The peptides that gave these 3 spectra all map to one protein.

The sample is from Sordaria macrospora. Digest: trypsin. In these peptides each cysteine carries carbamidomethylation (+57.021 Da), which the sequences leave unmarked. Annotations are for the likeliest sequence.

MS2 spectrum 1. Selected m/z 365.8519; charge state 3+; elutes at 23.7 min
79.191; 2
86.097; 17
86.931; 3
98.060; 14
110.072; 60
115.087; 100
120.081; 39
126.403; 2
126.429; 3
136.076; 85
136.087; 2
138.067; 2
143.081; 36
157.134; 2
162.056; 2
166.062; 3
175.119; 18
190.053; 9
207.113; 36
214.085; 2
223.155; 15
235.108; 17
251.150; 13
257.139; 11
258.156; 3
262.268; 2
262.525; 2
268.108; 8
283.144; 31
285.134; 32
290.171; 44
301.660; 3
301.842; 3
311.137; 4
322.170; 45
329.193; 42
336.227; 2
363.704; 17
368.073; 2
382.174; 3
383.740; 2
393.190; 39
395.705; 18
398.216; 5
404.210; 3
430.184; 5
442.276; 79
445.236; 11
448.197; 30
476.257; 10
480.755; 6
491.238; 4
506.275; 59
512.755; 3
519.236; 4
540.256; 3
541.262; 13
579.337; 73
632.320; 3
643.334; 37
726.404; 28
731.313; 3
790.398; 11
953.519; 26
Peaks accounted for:
86.097	imm(L/I)
110.072	imm(H)
115.087	a2
120.081	imm(F)
136.076	imm(Y)
143.081	b2
175.119	y1
207.113	AY-28 internal
223.155	HI-28 internal
235.108	AY internal
251.150	HI internal
257.139	FH-28 internal
258.156	y2-64
283.144	YF-28 internal
285.134	FH internal
290.171	y5-64(2+)
311.137	YF internal
322.170	y5(2+)
329.193	y3-64
363.704	y6-64(2+)
382.174	AYF internal
393.190	y3
395.705	y6(2+)
398.216	FHI internal
442.276	y4-64
448.197	YFH internal
480.755	y8-64(2+)
506.275	y4
512.755	y8(2+)
519.236	AYFH internal
579.337	y5-64
643.334	y5
726.404	y6-64
790.398	y6
Leading candidate: AAYFHIAM[Oxidation]R
Probability correct: 99%

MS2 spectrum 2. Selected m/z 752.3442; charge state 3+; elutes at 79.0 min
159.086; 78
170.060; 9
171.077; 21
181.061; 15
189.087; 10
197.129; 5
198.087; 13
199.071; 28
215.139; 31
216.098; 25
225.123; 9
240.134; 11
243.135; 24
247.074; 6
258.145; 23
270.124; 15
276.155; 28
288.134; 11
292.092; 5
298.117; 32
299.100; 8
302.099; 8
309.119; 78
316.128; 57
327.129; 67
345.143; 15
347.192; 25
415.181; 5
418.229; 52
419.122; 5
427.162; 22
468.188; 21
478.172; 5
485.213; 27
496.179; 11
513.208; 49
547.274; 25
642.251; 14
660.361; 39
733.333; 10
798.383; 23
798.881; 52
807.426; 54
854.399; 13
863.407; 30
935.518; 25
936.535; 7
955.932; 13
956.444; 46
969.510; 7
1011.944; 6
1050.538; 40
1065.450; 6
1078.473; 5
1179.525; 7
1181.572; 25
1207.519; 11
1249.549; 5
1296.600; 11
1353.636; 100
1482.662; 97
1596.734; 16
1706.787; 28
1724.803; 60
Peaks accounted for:
189.087	a2
198.087	SQ-18 internal
199.071	b2-18
215.139	EL-28 internal
216.098	SQ internal
225.123	EL-18 internal
243.135	EL internal
247.074	DM internal
258.145	y2-18
276.155	y2
288.134	WE-28 internal
298.117	WE-18 internal
302.099	EGD internal
316.128	WE internal
327.129	b3-18
345.143	b3
347.192	y3
415.181	LEGD internal
418.229	y4
419.122	GDMD internal
513.208	b4-18
547.274	y5
642.251	b5-18
660.361	y6
733.333	y13-17(2+)
798.383	y14(2+)
807.426	y7
854.399	y15-17(2+)
935.518	y8
955.932	y16(2+)
1050.538	y9
1181.572	y10
1296.600	y11
1353.636	y12
1482.662	y13
1706.787	y15-18
1724.803	y15
Leading candidate: ESQWELEGDMDKFLEAAEK
Probability correct: 99%

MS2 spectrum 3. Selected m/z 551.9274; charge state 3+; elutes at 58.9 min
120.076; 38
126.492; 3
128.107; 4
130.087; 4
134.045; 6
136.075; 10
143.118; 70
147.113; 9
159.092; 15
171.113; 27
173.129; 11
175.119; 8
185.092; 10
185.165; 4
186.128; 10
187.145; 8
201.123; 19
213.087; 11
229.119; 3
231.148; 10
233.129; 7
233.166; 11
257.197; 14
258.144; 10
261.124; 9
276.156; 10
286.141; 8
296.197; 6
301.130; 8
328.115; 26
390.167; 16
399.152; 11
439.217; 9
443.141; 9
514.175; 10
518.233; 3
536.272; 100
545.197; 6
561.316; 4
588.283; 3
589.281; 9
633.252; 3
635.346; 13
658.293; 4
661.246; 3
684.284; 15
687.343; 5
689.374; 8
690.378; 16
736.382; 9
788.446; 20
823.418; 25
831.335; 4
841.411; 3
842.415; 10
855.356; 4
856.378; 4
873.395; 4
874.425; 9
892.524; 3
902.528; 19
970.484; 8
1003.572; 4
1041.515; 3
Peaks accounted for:
130.087	y1-17
136.075	imm(Y)
143.118	a2
147.113	y1
171.113	b2
173.129	TV-28 internal
185.092	DP-28 internal
201.123	TV internal
213.087	DP internal
229.119	ID internal
233.129	PY-28 internal
258.144	a3
261.124	PY internal
276.156	y2
286.141	b3
328.115	DPD internal
390.167	PYE internal
399.152	PDDA internal
439.217	y3
443.141	DPDD internal
536.272	y4
633.252	PDDAFS internal
635.346	y5
684.284	b7
736.382	y6
823.418	y7
831.335	b8
970.484	y8
1041.515	y9
Leading candidate: GIDPDDAFSTVPYEK
Probability correct: 99%

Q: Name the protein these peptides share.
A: Leukotriene A(4) hydrolase (SMACR_06601, A0A8S9A0U2).

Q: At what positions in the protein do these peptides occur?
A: ESQWELEGDMDKFLEAAEK (284-302), GIDPDDAFSTVPYEK (428-442), AAYFHIAMR (593-601).

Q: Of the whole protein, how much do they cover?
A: Of 666 residues, they cover 43 (6%).